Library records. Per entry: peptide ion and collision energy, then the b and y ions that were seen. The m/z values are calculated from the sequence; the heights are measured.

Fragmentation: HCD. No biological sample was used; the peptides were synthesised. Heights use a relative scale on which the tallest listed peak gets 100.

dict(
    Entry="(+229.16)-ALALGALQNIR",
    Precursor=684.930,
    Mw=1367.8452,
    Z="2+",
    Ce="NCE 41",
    msms=[(175.1190, 63, "y1"), (288.2030, 15, "y2"), (301.2073, 100, "b1"), (386.2272, 3, "y7^2+"), (402.2459, 10, "y3"), (414.2914, 66, "b2"), (485.3285, 72, "b3"), (530.3045, 8, "y4"), (598.4125, 29, "b4"), (643.3886, 7, "y5"), (655.4340, 74, "b5"), (714.4257, 6, "y6"), (726.4711, 95, "b6"), (771.4471, 32, "y7"), (839.5552, 27, "b7"), (884.5312, 23, "y8"), (955.5684, 35, "y9"), (967.6138, 9, "b8"), (1068.6523, 29, "y10"), (1081.6567, 6, "b9")]
)

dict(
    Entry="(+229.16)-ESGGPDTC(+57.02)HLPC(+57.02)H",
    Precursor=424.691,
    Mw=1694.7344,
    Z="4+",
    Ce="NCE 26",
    msms=[(156.0768, 62, "y1"), (316.1074, 11, "y2"), (332.1552, 11, "y5^2+"), (379.4919, 85, "y9^3+"), (412.1705, 16, "y6^2+"), (413.1602, 100, "y3"), (446.2448, 11, "b2"), (462.6944, 37, "y7^2+"), (503.2663, 8, "b3"), (520.2078, 62, "y8^2+"), (526.2442, 18, "y4"), (560.2878, 20, "b4"), (568.7343, 73, "y9^2+"), (663.3032, 14, "y5")]
)

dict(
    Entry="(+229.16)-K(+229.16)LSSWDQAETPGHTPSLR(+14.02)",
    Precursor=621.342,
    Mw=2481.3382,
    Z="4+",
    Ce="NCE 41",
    msms=[(189.1346, 22, "y1"), (243.6554, 1, "y4^2+"), (294.2177, 3, "b1^2+"), (302.2187, 2, "y2"), (350.7597, 4, "b2^2+"), (362.7086, 4, "y6^2+"), (389.2507, 3, "y3"), (391.2194, 2, "y7^2+"), (394.2757, 6, "b3^2+"), (437.7917, 12, "b4^2+"), (439.7458, 4, "y8^2+"), (486.3035, 40, "y4"), (490.2696, 1, "y9^2+"), (530.8314, 8, "b5^2+"), (587.3511, 19, "y5"), (588.3448, 100, "b6^2+"), (652.3741, 49, "b7^2+"), (687.8927, 24, "b8^2+"), (700.5121, 1, "b2"), (724.4100, 5, "y6"), (752.4140, 15, "b9^2+"), (781.4315, 13, "y7"), (787.5442, 1, "b3"), (802.9379, 4, "b10^2+"), (874.5762, 2, "b4"), (878.4843, 14, "y8"), (979.5320, 2, "y9"), (1175.6825, 4, "b6"), (1179.6117, 1, "y11")]
)

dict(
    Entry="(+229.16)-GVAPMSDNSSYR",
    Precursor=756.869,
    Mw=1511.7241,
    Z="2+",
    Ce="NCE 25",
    msms=[(175.1190, 22, "y1"), (287.1917, 15, "b1"), (338.1823, 4, "y2"), (386.2601, 55, "b2"), (425.2143, 3, "y3"), (457.2972, 81, "b3"), (512.2463, 3, "y4"), (554.3500, 2, "b4"), (626.2892, 100, "y5"), (685.3904, 10, "b5"), (741.3162, 2, "y6"), (772.4225, 7, "b6"), (828.3483, 4, "y7"), (887.4494, 60, "b7"), (959.3887, 2, "y8"), (1001.4924, 3, "b8"), (1056.4415, 30, "y9"), (1088.5244, 5, "b9"), (1127.4786, 20, "y10"), (1175.5564, 6, "b10"), (1226.5470, 3, "y11"), (1338.6198, 6, "b11")]
)

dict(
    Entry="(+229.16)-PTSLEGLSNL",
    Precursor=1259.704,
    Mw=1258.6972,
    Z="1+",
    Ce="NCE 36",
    msms=[(428.2707, 46, "b2"), (515.3027, 100, "b3"), (628.3867, 50, "b4"), (757.4293, 80, "b5"), (814.4508, 88, "b6"), (927.5349, 32, "b7"), (1014.5669, 16, "b8"), (1128.6099, 8, "b9")]
)

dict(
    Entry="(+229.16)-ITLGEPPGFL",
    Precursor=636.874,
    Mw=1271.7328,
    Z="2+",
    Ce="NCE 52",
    msms=[(132.1019, 7, "y1"), (279.1703, 16, "y2"), (336.1918, 2, "y3"), (343.2543, 98, "b1"), (433.2445, 9, "y4"), (444.3019, 100, "b2"), (530.2973, 5, "y5"), (557.3860, 37, "b3"), (614.4075, 68, "b4"), (743.4501, 27, "b5"), (840.5028, 2, "b6")]
)

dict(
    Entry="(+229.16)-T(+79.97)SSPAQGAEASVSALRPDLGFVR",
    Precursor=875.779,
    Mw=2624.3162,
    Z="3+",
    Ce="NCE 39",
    msms=[(175.1190, 48, "y1"), (274.1874, 4, "y2"), (411.1842, 12, "b1"), (478.2773, 7, "y4"), (536.8167, 3, "y9^2+"), (585.2483, 10, "b3"), (591.3613, 100, "y5"), (615.8513, 4, "y11^2+"), (665.3855, 5, "y12^2+"), (706.3882, 4, "y6"), (708.9016, 4, "y13^2+"), (744.4201, 19, "y14^2+"), (753.3381, 6, "b5"), (803.4410, 34, "y7"), (808.9414, 4, "y15^2+"), (844.4600, 8, "y16^2+"), (872.9706, 12, "y17^2+"), (881.3967, 6, "b6"), (936.9999, 6, "y18^2+"), (972.5185, 6, "y19^2+"), (1021.0449, 36, "y20^2+"), (1064.5609, 10, "y21^2+"), (1108.0769, 21, "y22^2+")]
)

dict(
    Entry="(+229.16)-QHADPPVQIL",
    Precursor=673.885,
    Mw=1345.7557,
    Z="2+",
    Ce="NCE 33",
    msms=[(132.1019, 4, "y1"), (245.1860, 6, "y2"), (358.2288, 4, "b1"), (373.2445, 3, "y3"), (389.7059, 38, "b5^2+"), (438.2323, 8, "b6^2+"), (487.7665, 30, "b7^2+"), (495.2877, 5, "b2"), (551.7958, 54, "b8^2+"), (566.3248, 8, "b3"), (569.3657, 1, "y5"), (608.3378, 6, "b9^2+"), (666.4185, 16, "y6"), (681.3517, 100, "b4"), (778.4045, 8, "b5"), (974.5257, 12, "b7"), (1102.5842, 7, "b8")]
)

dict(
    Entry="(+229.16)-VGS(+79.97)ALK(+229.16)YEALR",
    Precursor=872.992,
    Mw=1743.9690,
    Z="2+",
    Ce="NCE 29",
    msms=[(175.1190, 100, "y1"), (288.2030, 12, "y2"), (329.2386, 77, "b1"), (359.2401, 90, "y3"), (386.2601, 39, "b2"), (488.2827, 22, "y4"), (504.8056, 7, "y6^2+"), (553.2584, 5, "b3"), (596.8662, 33, "y8^2+"), (651.3461, 46, "y5"), (708.8761, 10, "y10^2+"), (729.3939, 6, "b9^2+"), (785.9360, 13, "b10^2+"), (1008.6039, 23, "y6"), (1094.6376, 7, "b6"), (1121.6880, 18, "y7"), (1192.7251, 55, "y8"), (1386.7434, 11, "b8"), (1416.7450, 6, "y10"), (1570.8646, 11, "b10")]
)